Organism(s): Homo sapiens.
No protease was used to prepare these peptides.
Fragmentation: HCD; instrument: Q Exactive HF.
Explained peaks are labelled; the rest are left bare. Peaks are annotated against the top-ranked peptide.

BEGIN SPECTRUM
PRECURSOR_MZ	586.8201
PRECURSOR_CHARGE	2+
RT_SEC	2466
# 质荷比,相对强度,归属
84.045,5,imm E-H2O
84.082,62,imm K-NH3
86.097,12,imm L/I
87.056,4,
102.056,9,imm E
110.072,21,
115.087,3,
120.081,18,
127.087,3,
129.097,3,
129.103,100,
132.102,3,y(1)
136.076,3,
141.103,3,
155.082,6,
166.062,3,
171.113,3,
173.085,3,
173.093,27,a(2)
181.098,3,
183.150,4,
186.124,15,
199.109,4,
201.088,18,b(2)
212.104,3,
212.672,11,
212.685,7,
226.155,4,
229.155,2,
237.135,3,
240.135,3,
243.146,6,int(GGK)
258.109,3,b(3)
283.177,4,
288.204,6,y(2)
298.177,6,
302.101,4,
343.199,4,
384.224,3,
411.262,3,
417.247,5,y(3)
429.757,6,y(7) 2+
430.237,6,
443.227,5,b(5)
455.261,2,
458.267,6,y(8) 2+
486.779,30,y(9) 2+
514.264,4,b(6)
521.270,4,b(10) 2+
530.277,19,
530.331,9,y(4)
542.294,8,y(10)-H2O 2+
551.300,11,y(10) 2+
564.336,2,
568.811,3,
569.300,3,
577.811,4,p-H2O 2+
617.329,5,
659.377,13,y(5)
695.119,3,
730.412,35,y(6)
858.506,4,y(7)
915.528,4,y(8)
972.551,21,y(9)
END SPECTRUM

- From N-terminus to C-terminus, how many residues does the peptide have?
  Number of residues: 11.

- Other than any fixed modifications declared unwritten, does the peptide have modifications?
  No, nothing to report.

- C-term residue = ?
  L/I = leucine or isoleucine.

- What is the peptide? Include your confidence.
  - AEGGKAELERL (99%)

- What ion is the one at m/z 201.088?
  That's b(2) at m/z 201.088, in other words the first 2 residues (AE), charge 1+.